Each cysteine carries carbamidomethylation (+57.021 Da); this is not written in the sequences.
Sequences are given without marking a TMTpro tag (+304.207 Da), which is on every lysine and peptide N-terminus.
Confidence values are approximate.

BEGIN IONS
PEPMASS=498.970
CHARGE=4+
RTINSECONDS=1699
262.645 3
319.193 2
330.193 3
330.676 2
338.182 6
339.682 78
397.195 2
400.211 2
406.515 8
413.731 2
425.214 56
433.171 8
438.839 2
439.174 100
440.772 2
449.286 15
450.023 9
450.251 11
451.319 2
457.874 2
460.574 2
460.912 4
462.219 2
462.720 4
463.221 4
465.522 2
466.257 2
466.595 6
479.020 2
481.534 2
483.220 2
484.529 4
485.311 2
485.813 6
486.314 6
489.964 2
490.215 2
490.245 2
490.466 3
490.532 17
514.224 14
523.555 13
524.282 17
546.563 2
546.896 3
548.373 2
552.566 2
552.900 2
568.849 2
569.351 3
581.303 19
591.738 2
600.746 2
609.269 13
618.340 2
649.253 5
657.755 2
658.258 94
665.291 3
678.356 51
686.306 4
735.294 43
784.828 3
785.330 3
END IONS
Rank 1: YHGHS[Phospho]M[Oxidation]SDPGVSYR
Match confidence: 55%
Alternative assignments: YHGHSM[Oxidation]S[Phospho]DPGVSYR (30%); Y[Phospho]HGHSM[Oxidation]SDPGVSYR (10%)
The site of the modification is ambiguous.
Neutral mass: 1991.851 Da
Annotated peaks for the first candidate:
- 338.182: y2
- 425.214: y3
- 524.282: y4
- 262.645: y4^2+
- 581.303: y5
- 678.356: y6
- 339.682: y6^2+
- 397.195: y7^2+
- 514.224: y9^2+
- 400.211: b4^2+
- 600.746: b7^2+
- 658.258: b8^2+
- 439.174: b8^3+
- 735.294: b10^2+
- 490.532: b10^3+
- 784.828: b11^2+
- 523.555: b11^3+
- 552.566: b12^3+
- 330.676: y6-18^2+
- 591.738: b7-18^2+
- 609.269: b8-98^2+
- 649.253: b8-18^2+
- 686.306: b10-98^2+
- 552.900: b12^3+ isotope
- 785.330: b11^2+ isotope

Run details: The biological material was derived from Mus musculus. The sample: material: bone marrow-derived macrophages. Proteins were cut into peptides with trypsin. Acquisition details: instrument Orbitrap Eclipse, fragmentation CID.